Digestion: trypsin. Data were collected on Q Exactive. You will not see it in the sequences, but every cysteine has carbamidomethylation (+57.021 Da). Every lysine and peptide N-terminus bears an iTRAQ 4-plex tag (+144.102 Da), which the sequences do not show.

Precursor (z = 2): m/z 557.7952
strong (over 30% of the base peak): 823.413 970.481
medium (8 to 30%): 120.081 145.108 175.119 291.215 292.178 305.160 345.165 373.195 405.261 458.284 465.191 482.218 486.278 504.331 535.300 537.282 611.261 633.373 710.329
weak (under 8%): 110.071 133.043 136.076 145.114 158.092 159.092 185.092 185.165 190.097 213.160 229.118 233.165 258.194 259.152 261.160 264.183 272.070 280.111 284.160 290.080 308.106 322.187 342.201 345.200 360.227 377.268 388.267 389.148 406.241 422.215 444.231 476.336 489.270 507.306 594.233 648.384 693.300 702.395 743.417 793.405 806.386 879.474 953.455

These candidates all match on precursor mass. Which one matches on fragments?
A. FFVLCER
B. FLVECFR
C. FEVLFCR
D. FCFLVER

B. In terms of matched b and y ions, the counts are 3 for A, 11 for B, 5 for C and 3 for D.

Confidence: confident
Annotated peaks: 823.413 is y6; 710.329 is y5; 175.119 is y1; 145.108 is tag ion; 292.178 is b1; 611.261 is y4; 482.218 is y3; 120.081 is immonium F; 405.261 is b2; 305.160 is y2-NH3; 465.191 is y3-NH3; 633.373 is b4; 504.331 is b3; 158.092 is y1-NH3; 264.183 is a1; 322.187 is y2; 280.111 is CF-CO internal; 133.043 is immonium C(cam); 594.233 is y4-NH3; 290.080 is EC internal; 308.106 is CF internal; 389.148 is VEC internal; 272.070 is EC-H2O internal; 476.336 is a3; 693.300 is y5-NH3; 229.118 is VE internal; 213.160 is LV internal; 185.165 is LV-CO internal; 342.201 is LVE internal; 793.405 is b5; 806.386 is y6-NH3; 377.268 is a2